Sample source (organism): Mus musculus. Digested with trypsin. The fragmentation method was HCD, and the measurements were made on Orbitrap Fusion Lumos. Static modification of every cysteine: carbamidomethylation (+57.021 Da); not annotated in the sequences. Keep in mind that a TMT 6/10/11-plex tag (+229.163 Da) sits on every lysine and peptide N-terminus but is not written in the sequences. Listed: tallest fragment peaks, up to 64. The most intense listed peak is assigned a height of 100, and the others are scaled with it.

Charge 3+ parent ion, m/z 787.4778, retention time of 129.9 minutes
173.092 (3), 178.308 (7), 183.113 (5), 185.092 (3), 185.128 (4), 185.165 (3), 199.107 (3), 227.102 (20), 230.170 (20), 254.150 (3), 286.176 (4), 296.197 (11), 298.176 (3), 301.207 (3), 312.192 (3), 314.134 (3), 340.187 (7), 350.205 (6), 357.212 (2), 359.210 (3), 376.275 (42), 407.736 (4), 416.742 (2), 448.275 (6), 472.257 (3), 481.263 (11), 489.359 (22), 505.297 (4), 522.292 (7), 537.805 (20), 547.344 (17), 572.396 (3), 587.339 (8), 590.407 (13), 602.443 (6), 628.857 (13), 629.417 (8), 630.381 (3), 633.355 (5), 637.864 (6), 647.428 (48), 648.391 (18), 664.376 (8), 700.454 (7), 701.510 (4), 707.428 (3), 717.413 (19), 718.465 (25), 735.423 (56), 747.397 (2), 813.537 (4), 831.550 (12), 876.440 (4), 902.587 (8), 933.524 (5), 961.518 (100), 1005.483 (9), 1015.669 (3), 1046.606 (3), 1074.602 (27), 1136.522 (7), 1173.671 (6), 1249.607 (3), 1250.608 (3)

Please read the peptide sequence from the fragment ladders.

Precursor neutral mass is 2359.412 Da (m/z 787.4778, charge state 3+).

y series, C-terminal residue first, counted from water plus a proton (19.018):
y1 376.275: +357.257 = K(+229.16)
y2 489.359: +113.084 = L/I
y3 590.407: +101.048 = T
y4 647.428: +57.021 = G
y5 718.465: +71.037 = A
y6 831.550: +113.085 = L/I
y7 902.587: +71.037 = A
y8 1015.669: +113.082 = L/I
Remaining mass between the last y ion and MH+: 1344.75 = an unresolved gap

The b series goes from the N-terminus, and its starting value is a proton (1.007):
b1 301.207: +300.200 = A with the terminal +229.16
b2 448.275: +147.068 = F
b3 547.344: +99.069 = V
b4 648.391: +101.047 = T
b5 735.423: +87.032 = S
b7 961.518: +226.095 = possibly E + P (order not shown)
b8 1074.602: +113.084 = L/I
b9 1173.671: +99.069 = V

From b 1173.671, y 1015.669 and the neutral mass: 172.09 = possibly A + T (order not shown)

Result: AFVTS[gap 226.095]LV[gap 172.09]LALAGTLK, incomplete where a mass is shown. Any L could be I.

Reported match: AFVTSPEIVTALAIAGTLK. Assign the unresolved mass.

226.095: PE, 226.095 by calculation
172.09: TA, 172.085 by calculation
Total: 2359.413 Da calculated, 2359.412 Da from the precursor.

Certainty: 99%
Matched peaks:
- 173.09: int TA
- 185.09: int SP
- 185.13: int AL
- 199.11: int PE-CO
- 227.10: int PE
- 230.17: whole tag
- 286.18: int TAL
- 301.21: b1
- 314.13: int SPE
- 340.19: int PEI
- 357.21: int TALA
- 376.28: y1
- 448.28: b2
- 489.36: y2
- 547.34: b3
- 572.40: y3-H2O
- 590.41: y3
- 629.42: y4-H2O
- 630.38: b4-H2O
- 647.43: y4
- 648.39: b4
- 700.45: y12++
- 707.43: a5
- 717.41: b5-H2O
- 718.47: y5
- 735.42: b5
- 813.54: y6-H2O
- 831.55: y6
- 902.59: y7
- 933.52: a7
- 961.52: b7
- 1015.67: y8
- 1046.61: a8
- 1074.60: b8
- 1173.67: b9